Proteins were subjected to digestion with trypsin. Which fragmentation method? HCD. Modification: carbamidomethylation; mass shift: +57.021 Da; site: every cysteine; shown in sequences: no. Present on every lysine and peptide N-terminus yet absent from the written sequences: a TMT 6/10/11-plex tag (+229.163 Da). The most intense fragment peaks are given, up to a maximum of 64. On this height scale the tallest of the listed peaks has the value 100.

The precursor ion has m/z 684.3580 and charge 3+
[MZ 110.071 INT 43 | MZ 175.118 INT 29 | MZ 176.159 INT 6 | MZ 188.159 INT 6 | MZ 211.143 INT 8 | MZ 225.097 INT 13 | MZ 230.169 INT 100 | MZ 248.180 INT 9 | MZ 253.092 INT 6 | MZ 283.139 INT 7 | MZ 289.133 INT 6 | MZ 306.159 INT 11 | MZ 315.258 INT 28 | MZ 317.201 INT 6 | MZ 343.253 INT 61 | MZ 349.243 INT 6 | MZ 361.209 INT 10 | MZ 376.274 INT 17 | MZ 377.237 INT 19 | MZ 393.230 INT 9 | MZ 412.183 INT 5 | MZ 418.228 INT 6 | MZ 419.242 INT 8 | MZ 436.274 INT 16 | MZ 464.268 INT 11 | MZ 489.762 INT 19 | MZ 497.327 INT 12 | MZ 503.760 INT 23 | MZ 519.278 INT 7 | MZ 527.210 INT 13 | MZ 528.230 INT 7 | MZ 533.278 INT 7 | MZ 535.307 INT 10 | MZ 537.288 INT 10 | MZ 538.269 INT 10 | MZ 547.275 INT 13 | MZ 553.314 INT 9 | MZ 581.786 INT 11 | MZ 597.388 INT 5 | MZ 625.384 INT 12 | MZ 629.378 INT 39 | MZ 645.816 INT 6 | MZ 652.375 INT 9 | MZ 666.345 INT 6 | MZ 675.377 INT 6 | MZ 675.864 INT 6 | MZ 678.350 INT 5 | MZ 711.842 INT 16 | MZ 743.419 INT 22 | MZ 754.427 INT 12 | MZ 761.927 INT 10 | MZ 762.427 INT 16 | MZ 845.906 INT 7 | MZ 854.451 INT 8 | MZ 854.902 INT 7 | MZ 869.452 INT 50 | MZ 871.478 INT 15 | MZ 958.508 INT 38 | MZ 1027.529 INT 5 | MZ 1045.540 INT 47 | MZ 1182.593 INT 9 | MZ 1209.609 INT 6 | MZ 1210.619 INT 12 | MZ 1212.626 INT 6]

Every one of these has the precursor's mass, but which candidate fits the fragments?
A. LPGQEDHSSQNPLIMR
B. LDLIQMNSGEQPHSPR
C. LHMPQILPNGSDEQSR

A, namely LPGQEDHSSQNPLIMR. How many b and y ions match? 18 for A, 3 for B and 3 for C.

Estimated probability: 99%
Annotated peaks:
- 175.118: y_1
- 306.159: y_2
- 419.242: y_3
- 629.378: y_5
- 743.419: y_6
- 871.478: y_7
- 958.508: y_8
- 1045.540: y_9
- 1182.593: y_10
- 854.902: y_15 2+
- 343.253: b_1
- 497.327: b_3
- 625.384: b_4
- 754.427: b_5
- 869.452: b_6
- 503.760: b_7 2+
- 547.275: b_8 2+
- 711.842: b_11 2+
- 289.133: y_2-NH3
- 854.451: y_7-NH3
- 1027.529: y_9-H2O
- 845.906: y_15-H2O 2+
- 538.269: b_8-H2O 2+
- 581.786: b_9-H2O 2+
- 645.816: b_10-H2O 2+
- 315.258: a_1
- 597.388: a_4
- 678.350: precursor-H2O 3+
- 211.143: PL internal
- 225.097: HS internal
- 253.092: DH internal
- 283.139: PGQ internal
- 412.183: PGQE internal
- 527.210: PGQED internal
- 110.071: imm H
- 230.169: whole tag